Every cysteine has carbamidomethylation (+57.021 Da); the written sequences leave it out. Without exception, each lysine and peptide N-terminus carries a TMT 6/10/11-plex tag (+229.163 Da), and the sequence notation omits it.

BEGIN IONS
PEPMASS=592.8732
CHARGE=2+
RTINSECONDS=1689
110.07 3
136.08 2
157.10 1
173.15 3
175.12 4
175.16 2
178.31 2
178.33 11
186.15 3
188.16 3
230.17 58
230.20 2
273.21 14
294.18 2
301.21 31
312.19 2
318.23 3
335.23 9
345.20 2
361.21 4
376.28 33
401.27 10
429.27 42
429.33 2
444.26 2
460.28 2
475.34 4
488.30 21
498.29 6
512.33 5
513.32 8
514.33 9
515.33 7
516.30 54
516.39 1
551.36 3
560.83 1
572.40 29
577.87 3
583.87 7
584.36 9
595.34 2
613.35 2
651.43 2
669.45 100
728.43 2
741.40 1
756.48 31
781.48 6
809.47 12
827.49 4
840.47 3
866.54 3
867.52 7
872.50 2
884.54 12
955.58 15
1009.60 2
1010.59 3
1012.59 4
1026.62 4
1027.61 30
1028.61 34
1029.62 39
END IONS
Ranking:
1. AQSPPVK, near certain
Formula: C48[13C]8H95N11[15N]2O14 | Mass error: -1.0 ppm | Intensity explained: 68% | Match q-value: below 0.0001 | Source protein: Kinesin-like protein KIFC3 (KIFC3, Q9BVG8) | Organism: Homo sapiens | Stretches of unproven order: none
Peaks accounted for: 230.17 -> cleaved tag; 273.21 -> a1; 294.18 -> internal PPV; 301.21 -> b1; 335.23 -> y4 2+; 376.28 -> y1; 401.27 -> a2; 429.27 -> b2; 475.34 -> y2; 488.30 -> a3; 498.29 -> b3-H2O; 516.30 -> b3; 572.40 -> y3; 583.87 -> parent-H2O 2+; 584.36 -> parent-NH3 2+; 595.34 -> b4-H2O; 613.35 -> b4; 669.45 -> y4; 756.48 -> y5; 781.48 -> a6; 809.47 -> b6; 866.54 -> y6-H2O; 867.52 -> y6-NH3; 884.54 -> y6

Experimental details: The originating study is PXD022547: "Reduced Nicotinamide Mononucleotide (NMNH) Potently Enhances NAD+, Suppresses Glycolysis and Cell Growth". The sample is from Homo sapiens. Experimental condition: material: cultured cells. The peptides come from proteins digested with trypsin. Instrument used: Orbitrap Fusion Lumos. Fragmentation used: HCD.